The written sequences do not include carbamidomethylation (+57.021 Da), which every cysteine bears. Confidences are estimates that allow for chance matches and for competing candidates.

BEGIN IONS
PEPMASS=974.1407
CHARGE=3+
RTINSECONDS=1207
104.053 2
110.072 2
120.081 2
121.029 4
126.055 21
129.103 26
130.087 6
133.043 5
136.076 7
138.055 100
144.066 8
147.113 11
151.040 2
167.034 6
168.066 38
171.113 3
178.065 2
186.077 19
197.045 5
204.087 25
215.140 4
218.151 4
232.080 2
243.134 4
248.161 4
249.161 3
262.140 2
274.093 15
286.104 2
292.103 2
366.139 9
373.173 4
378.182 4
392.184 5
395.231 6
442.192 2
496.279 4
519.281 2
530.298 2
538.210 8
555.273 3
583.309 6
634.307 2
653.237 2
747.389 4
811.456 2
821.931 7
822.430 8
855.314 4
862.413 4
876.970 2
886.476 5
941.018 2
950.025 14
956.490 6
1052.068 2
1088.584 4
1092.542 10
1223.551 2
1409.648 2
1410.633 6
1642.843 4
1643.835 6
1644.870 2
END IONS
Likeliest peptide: KKPT[Glycan:O-HexNAc2Hex2NeuAc1]ENIIIDLDKEDK
Estimated probability: 0.90
PTMs: O-linked sugar of composition HexNAc2Hex2NeuAc1 on T4
Precursor mass error: +1.5 ppm
Matched intensity: 68%
From protein: Versican core protein (VCAN, P13611)
Residues: 2537-2552
Organism: Homo sapiens
Observed mass: 2919.400 Da
Interpreted peaks: {"HexNAc fragment": 138.055, "HexNAc-2H2O": 168.066, "b2(2+)": 129.103, "HexNAc": 204.087, "HexNAc-H2O": 186.077, "NeuAc-H2O": 274.093, "Y0(2+)": 950.025, "y1": 147.113, "HexHexNAc": 366.139, "HexNAc fragment": 144.066, "y14(2+)+i": 822.430, "y14(2+)": 821.931, "y1-NH3": 130.087, "y14+i": 1643.835, "y6": 747.389, "y14": 1642.843, "y3-H2O": 373.173, "y7": 862.413, "y9": 1088.584, "int(PTENI)": 555.273, "NeuAc": 292.103, "int(PTEN)": 442.192, "b7": 811.456, "y5": 634.307, "y4": 519.281, "y2": 262.140, "b15(2+)": 876.970}

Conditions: The sample analysed here came from Homo sapiens. Cleavage enzyme: trypsin. Precursors were fragmented using HCD; instrument: Q Exactive.